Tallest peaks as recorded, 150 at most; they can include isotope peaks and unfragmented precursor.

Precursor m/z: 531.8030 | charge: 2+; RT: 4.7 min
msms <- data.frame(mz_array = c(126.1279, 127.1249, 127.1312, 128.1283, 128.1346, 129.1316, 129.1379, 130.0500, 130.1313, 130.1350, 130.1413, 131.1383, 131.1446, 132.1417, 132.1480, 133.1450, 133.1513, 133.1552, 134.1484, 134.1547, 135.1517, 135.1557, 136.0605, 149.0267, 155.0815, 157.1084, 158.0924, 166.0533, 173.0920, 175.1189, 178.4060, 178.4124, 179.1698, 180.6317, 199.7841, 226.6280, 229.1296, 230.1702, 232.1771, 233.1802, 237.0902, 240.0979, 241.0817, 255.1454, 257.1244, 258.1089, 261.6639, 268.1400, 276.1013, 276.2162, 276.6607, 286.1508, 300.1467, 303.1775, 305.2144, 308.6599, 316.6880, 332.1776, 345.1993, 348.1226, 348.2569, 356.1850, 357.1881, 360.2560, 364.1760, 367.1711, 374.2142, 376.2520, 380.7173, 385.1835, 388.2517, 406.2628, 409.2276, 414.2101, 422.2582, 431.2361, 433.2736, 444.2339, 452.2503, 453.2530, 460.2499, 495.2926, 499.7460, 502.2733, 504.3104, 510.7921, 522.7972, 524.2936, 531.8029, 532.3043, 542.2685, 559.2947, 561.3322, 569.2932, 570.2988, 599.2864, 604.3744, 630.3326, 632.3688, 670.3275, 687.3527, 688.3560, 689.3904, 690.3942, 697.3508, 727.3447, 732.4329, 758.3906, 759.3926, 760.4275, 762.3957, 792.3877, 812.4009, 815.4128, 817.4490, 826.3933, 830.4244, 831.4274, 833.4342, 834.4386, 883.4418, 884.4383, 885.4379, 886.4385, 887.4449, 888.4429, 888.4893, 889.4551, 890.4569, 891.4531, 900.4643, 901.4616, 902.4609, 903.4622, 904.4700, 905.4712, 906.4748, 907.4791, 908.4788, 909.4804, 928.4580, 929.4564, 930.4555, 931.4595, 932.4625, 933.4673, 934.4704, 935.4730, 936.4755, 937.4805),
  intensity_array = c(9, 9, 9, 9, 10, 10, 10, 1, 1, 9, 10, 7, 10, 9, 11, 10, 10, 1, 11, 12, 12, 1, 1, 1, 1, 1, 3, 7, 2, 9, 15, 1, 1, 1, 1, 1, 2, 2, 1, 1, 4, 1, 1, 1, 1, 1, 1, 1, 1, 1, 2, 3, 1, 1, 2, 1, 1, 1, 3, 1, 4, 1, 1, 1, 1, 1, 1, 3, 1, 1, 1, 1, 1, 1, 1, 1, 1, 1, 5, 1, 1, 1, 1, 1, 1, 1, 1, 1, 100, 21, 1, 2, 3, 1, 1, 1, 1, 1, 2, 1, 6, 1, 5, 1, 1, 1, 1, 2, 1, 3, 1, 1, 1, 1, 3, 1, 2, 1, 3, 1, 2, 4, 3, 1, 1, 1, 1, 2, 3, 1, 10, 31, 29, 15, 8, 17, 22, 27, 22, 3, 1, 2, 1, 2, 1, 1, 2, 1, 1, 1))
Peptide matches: {"(+304.21)-AGAGAGAGAR": "99%"}
PTMs: a TMTpro tag on the N-terminus
Chemical formula: C37[13C]7H76N14[15N]2O14
Calculated mass: 1061.5902 Da
Error: +1.1 ppm
Explained intensity: 55%
Bonds covered: 9 of 9
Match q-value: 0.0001
Observed mass: 1061.591 Da
Residues the ladder does not order: none
Ions assigned:
mz,ion
126.1279,tag reporter
127.1249,tag reporter
127.1312,tag reporter
128.1283,tag reporter
128.1346,tag reporter
129.1316,tag reporter
129.1379,tag reporter
130.1313,tag reporter
130.1350,tag reporter
130.1413,tag reporter
131.1383,tag reporter
131.1446,tag reporter
132.1417,tag reporter
132.1480,tag reporter
133.1450,tag reporter
133.1513,tag reporter
133.1552,tag reporter
134.1484,tag reporter
134.1547,tag reporter
135.1517,tag reporter
135.1557,tag reporter
157.1084,y1-H2O
158.0924,y1-NH3
175.1189,y1
229.1296,y2-NH3
257.1244,internal-GAGA
286.1508,y3-NH3
303.1775,y3
305.2144,tag ion
348.2569,a1
357.1881,y4-NH3
374.2142,y4
376.2520,b1
414.2101,y5-NH3
431.2361,y5
433.2736,b2
502.2733,y6
504.3104,b3
522.7972,precursor-H2O++
531.8029,precursor++
532.3043,precursor++ M+1
542.2685,y7-NH3
559.2947,y7
561.3322,b4
604.3744,a5
630.3326,y8
632.3688,b5
670.3275,y9-NH3
687.3527,y9
688.3560,y9 M+1
689.3904,b6
690.3942,b6 M+1
732.4329,a7
760.4275,b7
817.4490,b8
888.4893,b9

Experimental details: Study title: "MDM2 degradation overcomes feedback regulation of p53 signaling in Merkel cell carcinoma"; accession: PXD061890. Species sampled: Homo sapiens. Protease used: trypsin. Instrument used: Orbitrap Fusion Lumos. Fragmentation used: HCD.